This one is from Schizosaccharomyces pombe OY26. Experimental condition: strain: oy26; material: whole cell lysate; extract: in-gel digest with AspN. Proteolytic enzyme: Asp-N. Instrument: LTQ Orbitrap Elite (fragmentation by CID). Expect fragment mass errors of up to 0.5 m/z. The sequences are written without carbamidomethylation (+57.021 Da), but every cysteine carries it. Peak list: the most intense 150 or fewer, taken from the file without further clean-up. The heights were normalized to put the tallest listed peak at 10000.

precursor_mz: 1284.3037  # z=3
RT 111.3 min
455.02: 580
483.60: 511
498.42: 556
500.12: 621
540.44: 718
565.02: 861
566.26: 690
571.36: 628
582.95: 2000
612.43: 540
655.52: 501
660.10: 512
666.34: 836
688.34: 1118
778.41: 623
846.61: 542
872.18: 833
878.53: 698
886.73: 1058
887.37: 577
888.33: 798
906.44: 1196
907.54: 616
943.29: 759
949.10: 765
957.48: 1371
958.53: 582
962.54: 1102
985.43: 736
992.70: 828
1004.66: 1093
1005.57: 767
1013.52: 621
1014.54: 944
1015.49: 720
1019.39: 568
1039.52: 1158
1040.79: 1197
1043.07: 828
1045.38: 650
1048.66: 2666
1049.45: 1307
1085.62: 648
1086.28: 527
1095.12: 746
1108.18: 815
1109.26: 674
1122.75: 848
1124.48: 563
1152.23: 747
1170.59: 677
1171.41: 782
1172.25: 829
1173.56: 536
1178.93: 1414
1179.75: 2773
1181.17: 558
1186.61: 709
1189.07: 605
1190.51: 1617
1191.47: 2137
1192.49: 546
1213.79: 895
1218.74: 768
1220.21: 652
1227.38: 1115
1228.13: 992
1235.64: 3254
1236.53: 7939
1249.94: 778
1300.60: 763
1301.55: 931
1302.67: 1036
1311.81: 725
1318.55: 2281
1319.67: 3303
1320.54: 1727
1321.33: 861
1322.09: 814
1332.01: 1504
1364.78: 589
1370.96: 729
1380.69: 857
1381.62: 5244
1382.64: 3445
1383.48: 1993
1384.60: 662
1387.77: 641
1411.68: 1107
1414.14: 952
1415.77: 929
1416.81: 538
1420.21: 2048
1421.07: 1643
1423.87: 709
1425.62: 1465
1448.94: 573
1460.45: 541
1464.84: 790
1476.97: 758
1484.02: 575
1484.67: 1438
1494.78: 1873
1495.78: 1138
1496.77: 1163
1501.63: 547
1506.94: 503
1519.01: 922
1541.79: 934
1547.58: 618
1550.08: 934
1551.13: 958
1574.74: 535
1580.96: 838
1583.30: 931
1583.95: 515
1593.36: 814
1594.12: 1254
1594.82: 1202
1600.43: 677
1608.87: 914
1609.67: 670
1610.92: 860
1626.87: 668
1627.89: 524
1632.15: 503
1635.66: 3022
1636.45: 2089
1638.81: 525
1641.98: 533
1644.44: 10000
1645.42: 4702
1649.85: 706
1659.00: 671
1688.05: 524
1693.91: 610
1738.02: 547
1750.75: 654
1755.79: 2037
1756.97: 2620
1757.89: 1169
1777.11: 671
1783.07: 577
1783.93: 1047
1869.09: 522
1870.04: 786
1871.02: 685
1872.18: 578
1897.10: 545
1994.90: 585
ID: EVCEAVKGMWKPSAAQPIIFNLPATVEMSTPNTYA
ID confidence: secure, 99%
Modifications: only the fixed ones | Theoretical neutral mass: 3849.8780 Da | Precursor mass error: +2.9 ppm | Share of listed intensity explained: 26% | Bonds covered: 11 of 34 | Organism: Schizosaccharomyces pombe | Order not fixed by the main ion series: E1-V6, K7-W10, P12-I19, P23-A24, T25-V26, E27-M28, T30-A35
Peak identities:
y13 1381.62
y13 M+1 1382.64
b24^2+ 1319.67
b22^2+ 1235.64
b19^2+ 1048.66
y16 M+1 1756.97
b11 1318.55
b26^2+ 1420.21
y16 1755.79
y14 1494.78
b10 1190.51
b13-18 or b27^2+ 1484.67
b21^2+ 1178.93
b19-18^2+ 1039.52
y14 M+1 1495.78
b6 688.34
b28^2+ 1550.08
b11-17 1301.55
y15 1608.87
y6 666.34
b29^2+ 1593.36
b11-18 1300.60
y15 M+1 1609.67
y9 1013.52
b4-18 500.12